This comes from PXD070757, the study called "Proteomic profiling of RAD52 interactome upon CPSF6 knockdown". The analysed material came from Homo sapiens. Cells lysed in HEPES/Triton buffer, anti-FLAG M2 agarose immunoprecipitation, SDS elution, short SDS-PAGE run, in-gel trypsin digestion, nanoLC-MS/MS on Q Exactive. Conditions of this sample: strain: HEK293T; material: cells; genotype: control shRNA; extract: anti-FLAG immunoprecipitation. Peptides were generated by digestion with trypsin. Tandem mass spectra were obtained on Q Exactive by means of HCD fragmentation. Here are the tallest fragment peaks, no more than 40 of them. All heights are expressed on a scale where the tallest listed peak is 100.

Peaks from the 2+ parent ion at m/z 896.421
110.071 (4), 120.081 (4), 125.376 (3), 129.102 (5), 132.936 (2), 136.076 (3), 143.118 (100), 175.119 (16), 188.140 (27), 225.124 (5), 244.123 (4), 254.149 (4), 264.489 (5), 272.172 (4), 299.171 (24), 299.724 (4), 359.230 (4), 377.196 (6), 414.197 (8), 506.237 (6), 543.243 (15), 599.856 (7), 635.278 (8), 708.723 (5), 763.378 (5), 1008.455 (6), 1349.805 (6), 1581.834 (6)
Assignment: [+57.0215]-LQDEIQNMKEEMAR, likely, 75%; alternatively something unlisted, long shot, 25%
Identified fragments:
110.071 4 none
120.081 4 none
125.376 3 none
129.102 5 none
132.936 2 none
136.076 3 none
143.118 100 a1
175.119 16 y1
188.140 27 none
225.124 5 none
244.123 4 none
254.149 4 none
264.489 5 none
272.172 4 none
299.171 24 b2
299.724 4 none
359.230 4 none
377.196 6 y3
414.197 8 b3
506.237 6 y4
543.243 15 b4
599.856 7 none
635.278 8 y5
708.723 5 none
763.378 5 y6
1008.455 6 y8
1349.805 6 none
1581.834 6 none